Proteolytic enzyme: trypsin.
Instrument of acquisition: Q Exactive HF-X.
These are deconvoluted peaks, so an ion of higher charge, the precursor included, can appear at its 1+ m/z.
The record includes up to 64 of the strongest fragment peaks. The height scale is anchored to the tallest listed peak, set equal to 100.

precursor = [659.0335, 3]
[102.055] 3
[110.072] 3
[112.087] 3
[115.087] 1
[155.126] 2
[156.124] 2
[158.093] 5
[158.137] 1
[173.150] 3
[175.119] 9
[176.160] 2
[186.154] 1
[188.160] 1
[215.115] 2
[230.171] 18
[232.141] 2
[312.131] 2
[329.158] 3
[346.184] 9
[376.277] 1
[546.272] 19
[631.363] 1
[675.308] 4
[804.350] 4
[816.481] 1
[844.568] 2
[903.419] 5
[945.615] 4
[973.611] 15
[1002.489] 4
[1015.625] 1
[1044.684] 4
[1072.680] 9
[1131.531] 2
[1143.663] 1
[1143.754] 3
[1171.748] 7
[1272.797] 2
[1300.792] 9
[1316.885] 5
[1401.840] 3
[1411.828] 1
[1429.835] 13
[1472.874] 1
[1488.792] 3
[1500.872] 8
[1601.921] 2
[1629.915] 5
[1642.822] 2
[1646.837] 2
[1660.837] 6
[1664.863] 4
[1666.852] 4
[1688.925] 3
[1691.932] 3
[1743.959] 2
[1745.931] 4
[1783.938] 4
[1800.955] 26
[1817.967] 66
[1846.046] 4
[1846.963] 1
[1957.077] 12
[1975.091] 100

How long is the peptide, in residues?
The peptide has 13 residues.

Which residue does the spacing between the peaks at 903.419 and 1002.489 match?
Here the gap is 99.070, a match for valine (V) with its residue mass of 99.068.

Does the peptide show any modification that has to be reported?
Yes. To report: a TMT 6/10/11-plex tag on K2 and a TMT 6/10/11-plex tag on K3.

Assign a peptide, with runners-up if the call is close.
EK[TMT6plex]K[TMT6plex]EVVEEAENGR (almost certain)

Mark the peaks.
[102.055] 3 a1
[110.072] 3 none
[112.087] 3 immonium R-17
[115.087] 1 none
[155.126] 2 none
[156.124] 2 none
[158.093] 5 y1-17
[158.137] 1 none
[173.150] 3 none
[175.119] 9 y1
[176.160] 2 none
[186.154] 1 none
[188.160] 1 none
[215.115] 2 y2-17
[230.171] 18 intact tag
[232.141] 2 y2
[312.131] 2 none
[329.158] 3 y3-17
[346.184] 9 y3
[376.277] 1 none
[546.272] 19 none
[631.363] 1 none
[675.308] 4 y6
[804.350] 4 y7
[816.481] 1 none
[844.568] 2 b3
[903.419] 5 y8
[945.615] 4 a4
[973.611] 15 b4
[1002.489] 4 y9
[1015.625] 1 none
[1044.684] 4 a5
[1072.680] 9 b5
[1131.531] 2 y10
[1143.663] 1 none
[1143.754] 3 a6
[1171.748] 7 b6
[1272.797] 2 a7
[1300.792] 9 b7
[1316.885] 5 none
[1401.840] 3 a8
[1411.828] 1 b8-18
[1429.835] 13 b8
[1472.874] 1 a9
[1488.792] 3 y11
[1500.872] 8 b9
[1601.921] 2 a10
[1629.915] 5 b10
[1642.822] 2 none
[1646.837] 2 none
[1660.837] 6 none
[1664.863] 4 none
[1666.852] 4 none
[1688.925] 3 none
[1691.932] 3 none
[1743.959] 2 b11
[1745.931] 4 none
[1783.938] 4 b12-17
[1800.955] 26 none
[1817.967] 66 none
[1846.046] 4 y12
[1846.963] 1 none
[1957.077] 12 none
[1975.091] 100 precursor

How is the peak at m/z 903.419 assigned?
The ion at m/z 903.419 is y8, corresponding to the last 8 residues (VEEAENGR), charge 1+.